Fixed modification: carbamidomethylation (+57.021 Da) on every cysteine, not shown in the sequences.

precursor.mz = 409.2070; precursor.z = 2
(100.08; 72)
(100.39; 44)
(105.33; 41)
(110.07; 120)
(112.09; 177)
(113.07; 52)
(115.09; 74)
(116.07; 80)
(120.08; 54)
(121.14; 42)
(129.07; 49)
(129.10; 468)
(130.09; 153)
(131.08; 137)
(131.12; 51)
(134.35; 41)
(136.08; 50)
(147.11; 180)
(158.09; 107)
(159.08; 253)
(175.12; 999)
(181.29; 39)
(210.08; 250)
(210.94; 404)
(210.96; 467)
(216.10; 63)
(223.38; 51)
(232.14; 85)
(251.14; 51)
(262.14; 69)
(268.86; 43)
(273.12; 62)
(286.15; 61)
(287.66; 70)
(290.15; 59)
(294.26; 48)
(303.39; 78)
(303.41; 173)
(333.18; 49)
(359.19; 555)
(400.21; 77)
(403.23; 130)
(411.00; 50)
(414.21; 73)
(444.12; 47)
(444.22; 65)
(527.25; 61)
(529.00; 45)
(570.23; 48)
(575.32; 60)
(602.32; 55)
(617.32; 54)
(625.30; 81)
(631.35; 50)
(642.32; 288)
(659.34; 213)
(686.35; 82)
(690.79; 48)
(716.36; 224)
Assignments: 147.11: y1 +K, 262.14: y2 +D, 359.19: y3 +P, 602.32: y6 +SGV, 659.34: y7 +G, 716.36: y8 +G, 159.08: b2 +TG, 216.10: b3 +G, 129.10: y1-H2O, 130.09: y1-NH3, 131.08: a2
Assignment: TGGSGVPDK [0.99]
Elemental formula: C33H56N10O14
Mass error: +2.1 ppm
Protein: Isovaleryl-CoA dehydrogenase, mitochondrial (Ivd, Q9VSL9)
Observed mass: 816.399 Da

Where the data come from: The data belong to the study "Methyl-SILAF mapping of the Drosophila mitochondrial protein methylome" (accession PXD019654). Origin (species): Drosophila melanogaster. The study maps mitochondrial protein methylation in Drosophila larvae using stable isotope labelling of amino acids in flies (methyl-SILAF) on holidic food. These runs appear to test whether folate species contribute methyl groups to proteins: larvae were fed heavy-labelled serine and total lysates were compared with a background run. Digestion: trypsin. Fragmented using HCD.